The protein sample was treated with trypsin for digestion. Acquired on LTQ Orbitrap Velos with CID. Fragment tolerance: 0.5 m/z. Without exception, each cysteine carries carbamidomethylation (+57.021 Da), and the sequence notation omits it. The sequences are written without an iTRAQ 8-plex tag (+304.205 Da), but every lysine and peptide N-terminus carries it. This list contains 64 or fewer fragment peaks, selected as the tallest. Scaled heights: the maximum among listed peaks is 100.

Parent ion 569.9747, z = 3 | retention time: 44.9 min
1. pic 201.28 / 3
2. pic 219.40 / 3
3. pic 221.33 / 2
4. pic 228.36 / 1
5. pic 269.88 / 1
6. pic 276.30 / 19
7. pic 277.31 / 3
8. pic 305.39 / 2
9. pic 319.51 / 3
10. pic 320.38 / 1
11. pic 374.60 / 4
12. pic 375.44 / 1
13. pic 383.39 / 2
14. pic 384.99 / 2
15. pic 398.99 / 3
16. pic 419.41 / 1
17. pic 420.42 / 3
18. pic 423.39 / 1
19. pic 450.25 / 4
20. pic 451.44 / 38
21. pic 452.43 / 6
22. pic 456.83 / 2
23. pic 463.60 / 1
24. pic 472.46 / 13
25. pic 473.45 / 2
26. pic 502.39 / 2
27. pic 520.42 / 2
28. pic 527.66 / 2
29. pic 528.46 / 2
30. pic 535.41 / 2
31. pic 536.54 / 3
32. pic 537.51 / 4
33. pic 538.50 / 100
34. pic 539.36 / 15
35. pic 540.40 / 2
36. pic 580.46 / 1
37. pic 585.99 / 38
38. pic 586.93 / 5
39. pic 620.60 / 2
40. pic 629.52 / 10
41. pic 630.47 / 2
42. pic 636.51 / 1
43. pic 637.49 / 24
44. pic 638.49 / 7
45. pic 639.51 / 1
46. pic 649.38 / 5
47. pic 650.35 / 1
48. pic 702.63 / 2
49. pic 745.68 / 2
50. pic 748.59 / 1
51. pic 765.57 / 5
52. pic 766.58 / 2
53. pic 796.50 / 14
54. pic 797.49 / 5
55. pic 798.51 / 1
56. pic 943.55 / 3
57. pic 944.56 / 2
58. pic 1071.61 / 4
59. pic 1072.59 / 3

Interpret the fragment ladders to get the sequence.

Precursor record: m/z 569.9747 | charge 3+ | neutral mass 1706.902 Da.

y series, C-terminal end first, starting from the mass of water plus a proton (19.018):
y1 451.44: +432.42 = K(+304.21)
y2 538.50: +87.06 = S
y3 637.49: +98.99 = V
y4 765.57: +128.08 = Q
Subtracting the last y ion from MH+: 942.34 = unidentified residues

The b ladder begins at 1.007 (a proton) and is read from the N-terminus:
b1 420.42: +419.41 = D with the terminal +304.21
b3 649.38: +228.96 = possibly D + N, or Q + T (order not shown)
b4 796.50: +147.12 = F
b5 943.55: +147.05 = F
b6 1071.61: +128.06 = Q
Beyond the last b ion, up to the whole peptide (MH+, less water): 618.29 = possibly K(+304.21) + W (order not shown)

These singly charged ions give only part of the sequence: D[228.96]FFQVSK.

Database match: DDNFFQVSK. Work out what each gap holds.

228.96 Da is DN, whose residues add up to 229.070.
Calculated mass 1706.909 Da; observed 1706.902 Da.

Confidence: very high
Peaks accounted for: 319.51: y3^2, 398.99: b4^2, 420.42: b1, 451.44: y1, 452.43: y1 isotope, 472.46: b5^2, 520.42: y2-H2O, 536.54: b6^2, 538.50: y2, 539.36: y2 isotope, 585.99: b7^2, 629.52: b8^2, 637.49: y3, 638.49: y3 isotope, 649.38: b3, 650.35: b3 isotope, 765.57: y4, 766.58: y4 isotope, 796.50: b4, 797.49: b4 isotope, 943.55: b5, 944.56: b5 isotope, 1071.61: b6, 1072.59: b6 isotope